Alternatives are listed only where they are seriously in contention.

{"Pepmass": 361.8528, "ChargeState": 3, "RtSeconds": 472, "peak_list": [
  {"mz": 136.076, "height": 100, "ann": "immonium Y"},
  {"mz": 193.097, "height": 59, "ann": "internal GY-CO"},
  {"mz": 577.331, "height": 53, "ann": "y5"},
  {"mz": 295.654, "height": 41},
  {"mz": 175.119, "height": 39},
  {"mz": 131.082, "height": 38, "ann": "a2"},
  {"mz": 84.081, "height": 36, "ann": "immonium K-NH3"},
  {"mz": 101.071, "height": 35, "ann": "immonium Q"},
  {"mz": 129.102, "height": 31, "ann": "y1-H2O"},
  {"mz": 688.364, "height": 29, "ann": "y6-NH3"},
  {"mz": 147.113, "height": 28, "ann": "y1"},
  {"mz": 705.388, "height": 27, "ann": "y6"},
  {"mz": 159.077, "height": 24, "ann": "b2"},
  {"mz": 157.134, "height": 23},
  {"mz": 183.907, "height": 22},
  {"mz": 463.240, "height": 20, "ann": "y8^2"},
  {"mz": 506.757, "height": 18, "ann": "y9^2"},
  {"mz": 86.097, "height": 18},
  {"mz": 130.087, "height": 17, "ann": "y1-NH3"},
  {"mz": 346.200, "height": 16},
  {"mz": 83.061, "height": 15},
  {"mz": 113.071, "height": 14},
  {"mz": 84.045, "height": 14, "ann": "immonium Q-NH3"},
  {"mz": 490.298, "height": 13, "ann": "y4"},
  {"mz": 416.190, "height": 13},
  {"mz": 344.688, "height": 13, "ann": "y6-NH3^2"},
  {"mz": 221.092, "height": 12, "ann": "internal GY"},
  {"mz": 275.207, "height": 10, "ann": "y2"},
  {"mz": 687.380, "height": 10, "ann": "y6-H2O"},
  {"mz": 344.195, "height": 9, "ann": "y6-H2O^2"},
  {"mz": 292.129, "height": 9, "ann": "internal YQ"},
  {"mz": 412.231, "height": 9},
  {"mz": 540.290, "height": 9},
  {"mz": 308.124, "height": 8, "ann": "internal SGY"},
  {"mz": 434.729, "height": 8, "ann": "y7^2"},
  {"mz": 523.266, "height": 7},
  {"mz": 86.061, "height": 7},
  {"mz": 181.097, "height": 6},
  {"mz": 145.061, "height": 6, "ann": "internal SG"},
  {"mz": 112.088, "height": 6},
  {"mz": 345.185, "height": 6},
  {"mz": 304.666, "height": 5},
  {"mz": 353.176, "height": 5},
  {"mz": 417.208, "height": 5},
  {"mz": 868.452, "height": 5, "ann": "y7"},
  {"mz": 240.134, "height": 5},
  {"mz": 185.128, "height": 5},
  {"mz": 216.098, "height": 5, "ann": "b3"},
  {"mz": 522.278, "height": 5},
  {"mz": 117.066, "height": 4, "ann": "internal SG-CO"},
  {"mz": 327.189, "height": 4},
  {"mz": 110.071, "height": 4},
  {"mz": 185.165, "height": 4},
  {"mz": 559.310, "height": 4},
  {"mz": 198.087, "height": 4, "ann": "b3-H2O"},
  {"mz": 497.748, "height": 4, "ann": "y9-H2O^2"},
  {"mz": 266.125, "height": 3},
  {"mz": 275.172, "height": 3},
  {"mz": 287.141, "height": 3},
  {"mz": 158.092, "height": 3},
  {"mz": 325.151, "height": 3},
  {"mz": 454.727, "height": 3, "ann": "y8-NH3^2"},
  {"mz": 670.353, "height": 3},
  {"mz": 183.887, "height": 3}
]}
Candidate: ASGYQSSQKK
Posterior probability: 99%
Alternatives: n/a
PTMs: none | Bond coverage: 8 of 9 | Neutral mass: 1082.537 Da

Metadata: Biological source: Homo sapiens. The sample: material: high-grade serous ovarian tumour tissue; clinical group: high-grade serous ovarian cancer. Protease for the digest: trypsin. Peptides were fragmented with HCD.